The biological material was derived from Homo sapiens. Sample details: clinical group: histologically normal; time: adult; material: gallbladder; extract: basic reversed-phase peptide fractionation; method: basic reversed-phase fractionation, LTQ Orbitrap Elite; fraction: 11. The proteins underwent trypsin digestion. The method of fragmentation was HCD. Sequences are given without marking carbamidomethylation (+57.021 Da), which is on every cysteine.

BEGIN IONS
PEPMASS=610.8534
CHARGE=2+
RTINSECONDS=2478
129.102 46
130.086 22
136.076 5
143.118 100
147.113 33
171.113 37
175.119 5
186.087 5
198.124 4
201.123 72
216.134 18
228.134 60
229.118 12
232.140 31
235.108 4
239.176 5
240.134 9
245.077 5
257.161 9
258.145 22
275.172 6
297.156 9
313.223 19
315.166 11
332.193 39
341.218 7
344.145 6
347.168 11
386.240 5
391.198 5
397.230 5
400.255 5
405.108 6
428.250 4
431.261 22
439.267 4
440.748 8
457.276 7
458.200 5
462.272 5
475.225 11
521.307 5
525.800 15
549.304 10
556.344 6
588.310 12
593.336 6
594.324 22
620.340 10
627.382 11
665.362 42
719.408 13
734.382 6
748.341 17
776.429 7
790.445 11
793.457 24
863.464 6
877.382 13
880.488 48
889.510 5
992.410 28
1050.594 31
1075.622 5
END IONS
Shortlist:
#1 GLGLSKAYVGQK - 0.99
Modifications: none; Molecular formula: C55H93N15O16; Monoisotopic mass: 1219.6925 Da; Bonds covered: 10 of 11; Order taken from the database: G1-L2
Fragment annotation: 129.102: y(1)-18; 130.086: y(1)-17; 136.076: immonium Y; 143.118: a(2); 147.113: y(1); 171.113: b(2); 186.087: internal GQ; 198.124: internal SK-18; 201.123: internal LS; 216.134: internal SK; 228.134: b(3); 235.108: internal AY; 257.161: y(2)-18; 258.145: y(2)-17; 275.172: y(2); 313.223: a(4); 315.166: y(3)-17; 332.193: y(3); 341.218: b(4); 386.240: internal GLSK; 391.198: internal AYVG; 397.230: y(7)(2+); 400.255: a(5); 428.250: b(5); 431.261: y(4); 440.748: y(8)(2+); 462.272: internal KAYV; 525.800: y(10)(2+); 556.344: b(6); 594.324: y(5); 627.382: b(7); 665.362: y(6); 776.429: y(7)-17; 790.445: b(8); 793.457: y(7); 863.464: y(8)-17; 880.488: y(8); 889.510: b(9); 1050.594: y(10)